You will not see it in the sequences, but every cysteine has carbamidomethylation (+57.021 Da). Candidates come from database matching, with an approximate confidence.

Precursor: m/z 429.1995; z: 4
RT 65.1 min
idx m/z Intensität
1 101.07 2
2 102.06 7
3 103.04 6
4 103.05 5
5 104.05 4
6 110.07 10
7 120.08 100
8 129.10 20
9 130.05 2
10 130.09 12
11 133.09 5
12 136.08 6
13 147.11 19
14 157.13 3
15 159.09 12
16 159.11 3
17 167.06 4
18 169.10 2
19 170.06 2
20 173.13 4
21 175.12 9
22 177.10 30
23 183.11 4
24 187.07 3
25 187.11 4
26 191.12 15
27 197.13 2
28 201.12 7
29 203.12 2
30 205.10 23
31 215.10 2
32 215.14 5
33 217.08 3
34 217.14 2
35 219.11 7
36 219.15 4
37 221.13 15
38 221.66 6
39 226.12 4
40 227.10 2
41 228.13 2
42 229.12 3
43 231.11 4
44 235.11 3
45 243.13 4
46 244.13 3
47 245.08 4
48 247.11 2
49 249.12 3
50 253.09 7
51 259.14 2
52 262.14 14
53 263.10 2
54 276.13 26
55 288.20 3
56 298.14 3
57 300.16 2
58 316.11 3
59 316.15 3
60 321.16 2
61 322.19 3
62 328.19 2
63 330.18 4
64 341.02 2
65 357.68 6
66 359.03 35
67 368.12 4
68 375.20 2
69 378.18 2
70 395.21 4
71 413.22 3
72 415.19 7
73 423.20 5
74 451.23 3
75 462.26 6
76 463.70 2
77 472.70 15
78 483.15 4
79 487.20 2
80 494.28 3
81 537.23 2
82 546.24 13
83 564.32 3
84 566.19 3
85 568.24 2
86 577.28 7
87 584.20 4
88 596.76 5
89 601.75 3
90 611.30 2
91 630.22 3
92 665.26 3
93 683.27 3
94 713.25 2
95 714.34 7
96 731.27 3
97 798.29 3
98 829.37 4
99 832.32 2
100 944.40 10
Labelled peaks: y1 at 147.11; y2 at 262.14; y4 at 462.26; y5 at 577.28; y6 at 714.34; y6++ at 357.68; y7 at 829.37; y7++ at 415.19; y8 at 944.40; y8++ at 472.70; y9++ at 546.24; y10++ at 596.76; b2 at 205.10; b3 at 276.13; b4 at 423.20; y1-H2O at 129.10; y1-NH3 at 130.09; y2-H2O at 244.13; y8-H2O++ at 463.70; y9-H2O++ at 537.23; a2 at 177.10; a4 at 395.21; int(VT-CO) at 173.13; int(VT-H2O) at 183.11; int(VD-CO) at 187.11; int(FA-CO) at 191.12; int(VT) at 201.12; int(VD) at 215.10; int(DT) at 217.08; int(FA) at 219.11; int(TF-CO) at 221.13; int(TF-H2O) at 231.11; int(FD-CO) at 235.11; int(TF) at 249.12; int(DH) at 253.09; int(FD) at 263.10; int(DTV-H2O) at 298.14; int(DTV) at 316.15; int(DDH) at 368.12; int(DDHD) at 483.15; imm H at 110.07; imm F at 120.08
Top hit: GFAFVTFDDHDTVDK [high]
Calculated monoisotopic mass: 1712.7682 Da | Precursor mass error: +0.4 ppm | Matched intensity: 66% | Species: Homo sapiens | Precursor neutral mass: 1712.769 Da

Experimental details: The sample material stems from Homo sapiens. Digest: trypsin. Fragmentation | HCD.